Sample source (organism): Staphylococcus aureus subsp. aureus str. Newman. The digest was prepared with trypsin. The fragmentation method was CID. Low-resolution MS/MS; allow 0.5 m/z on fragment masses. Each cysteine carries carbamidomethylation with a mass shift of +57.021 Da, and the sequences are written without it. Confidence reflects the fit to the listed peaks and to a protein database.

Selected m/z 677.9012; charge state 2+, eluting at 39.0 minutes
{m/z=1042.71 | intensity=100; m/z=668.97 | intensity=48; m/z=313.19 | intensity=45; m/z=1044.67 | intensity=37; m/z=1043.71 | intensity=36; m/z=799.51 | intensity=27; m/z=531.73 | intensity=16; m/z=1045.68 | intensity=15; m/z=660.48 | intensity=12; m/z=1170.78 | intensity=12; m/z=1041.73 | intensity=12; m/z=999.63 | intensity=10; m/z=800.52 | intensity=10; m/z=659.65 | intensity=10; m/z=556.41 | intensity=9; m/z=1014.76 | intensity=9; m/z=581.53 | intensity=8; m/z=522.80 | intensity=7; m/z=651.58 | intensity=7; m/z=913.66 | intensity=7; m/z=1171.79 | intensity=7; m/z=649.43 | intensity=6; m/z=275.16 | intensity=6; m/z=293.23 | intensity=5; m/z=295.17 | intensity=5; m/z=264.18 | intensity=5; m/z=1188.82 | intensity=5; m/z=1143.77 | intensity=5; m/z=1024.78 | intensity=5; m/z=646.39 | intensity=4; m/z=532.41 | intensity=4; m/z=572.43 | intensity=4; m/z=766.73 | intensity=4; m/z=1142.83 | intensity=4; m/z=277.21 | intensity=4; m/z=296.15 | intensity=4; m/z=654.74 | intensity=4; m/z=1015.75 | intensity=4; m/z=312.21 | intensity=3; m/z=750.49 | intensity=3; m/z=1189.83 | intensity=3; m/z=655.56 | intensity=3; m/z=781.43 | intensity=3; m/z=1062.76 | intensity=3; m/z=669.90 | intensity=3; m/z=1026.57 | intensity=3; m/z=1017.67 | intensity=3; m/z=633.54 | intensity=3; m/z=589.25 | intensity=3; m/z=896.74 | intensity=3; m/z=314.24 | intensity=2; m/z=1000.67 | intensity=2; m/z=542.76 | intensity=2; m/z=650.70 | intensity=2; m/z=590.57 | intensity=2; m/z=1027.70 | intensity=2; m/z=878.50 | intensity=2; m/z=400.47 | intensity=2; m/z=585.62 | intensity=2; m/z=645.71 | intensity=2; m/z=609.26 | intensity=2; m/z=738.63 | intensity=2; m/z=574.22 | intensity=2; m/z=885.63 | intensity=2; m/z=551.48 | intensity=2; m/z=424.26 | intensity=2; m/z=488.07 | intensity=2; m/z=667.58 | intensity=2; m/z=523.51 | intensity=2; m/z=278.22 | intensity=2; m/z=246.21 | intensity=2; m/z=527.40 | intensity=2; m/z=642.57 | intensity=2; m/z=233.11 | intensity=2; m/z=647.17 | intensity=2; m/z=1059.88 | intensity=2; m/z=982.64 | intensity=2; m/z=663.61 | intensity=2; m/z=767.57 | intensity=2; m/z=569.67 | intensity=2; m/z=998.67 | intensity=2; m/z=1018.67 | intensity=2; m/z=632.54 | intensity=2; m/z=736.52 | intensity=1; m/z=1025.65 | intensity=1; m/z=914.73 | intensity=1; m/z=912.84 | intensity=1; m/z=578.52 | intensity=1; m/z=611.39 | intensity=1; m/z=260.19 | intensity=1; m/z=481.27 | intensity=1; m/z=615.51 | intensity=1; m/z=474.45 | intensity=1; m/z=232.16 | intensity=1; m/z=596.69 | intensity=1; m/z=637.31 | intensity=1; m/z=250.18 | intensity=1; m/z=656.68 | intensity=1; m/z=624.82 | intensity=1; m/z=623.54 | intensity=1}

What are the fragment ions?
ion	m/z
b9+	1042.71
precursor-H2O++	668.97
y2+	313.19
y8-H2O+	1044.67
b9+ isotope	1043.71
y6+	799.51
y8++	531.73
b10+	1170.78
y6+ isotope	800.52
b5+	556.41
a9+	1014.76
y9++	581.53
b8+	913.66
b10+ isotope	1171.79
y10++	649.43
b3+	293.23
y2-H2O+	295.17
y9-H2O+	1143.77
y6-H2O+	781.43
y8+	1062.76
y4+	589.25
b8+ isotope	914.73

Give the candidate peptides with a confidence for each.
GK[+8.0142]VPR[+10.0083]PIFEQR[+10.0083] (confidence 99%)